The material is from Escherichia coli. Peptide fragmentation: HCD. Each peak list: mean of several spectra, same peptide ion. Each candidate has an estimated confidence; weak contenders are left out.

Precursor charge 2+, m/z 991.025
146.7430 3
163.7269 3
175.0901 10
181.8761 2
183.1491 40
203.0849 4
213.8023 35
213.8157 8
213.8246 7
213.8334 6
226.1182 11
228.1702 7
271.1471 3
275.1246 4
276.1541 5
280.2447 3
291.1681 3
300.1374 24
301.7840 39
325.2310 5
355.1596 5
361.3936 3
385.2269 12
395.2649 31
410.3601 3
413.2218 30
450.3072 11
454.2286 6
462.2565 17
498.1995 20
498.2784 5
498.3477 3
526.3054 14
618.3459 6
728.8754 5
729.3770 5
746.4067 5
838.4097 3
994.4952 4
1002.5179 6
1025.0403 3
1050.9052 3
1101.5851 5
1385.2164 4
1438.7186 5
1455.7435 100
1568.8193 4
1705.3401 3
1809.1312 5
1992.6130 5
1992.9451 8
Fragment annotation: 276.1541 = y2 +EK | 462.2565 = y4 +SV | 618.3459 = y6 +GV | 746.4067 = y7 +Q | 1002.5179 = y9 +QQ | 1101.5851 = y10 +V | 1455.7435 = y13 +PQE | 1568.8193 = y14 +L | 203.0849 = b2 +AM | 300.1374 = b3 +P | 413.2218 = b4 +L | 526.3054 = b5 +L | 729.3770 = y7-NH3 | 1438.7186 = y13-NH3 | 175.0901 = a2 | 385.2269 = a4 | 226.1182 = int. PQ | 355.1596 = int. PQE | 454.2286 = int. PQEV
Best match: AMPLLPQEVQQQGVSVEK
Match confidence: very strong
Close rivals: none
Modifications: none; Molecular formula: C86H145N23O28S; Explained intensity: 49%; Bonds covered: 10 of 17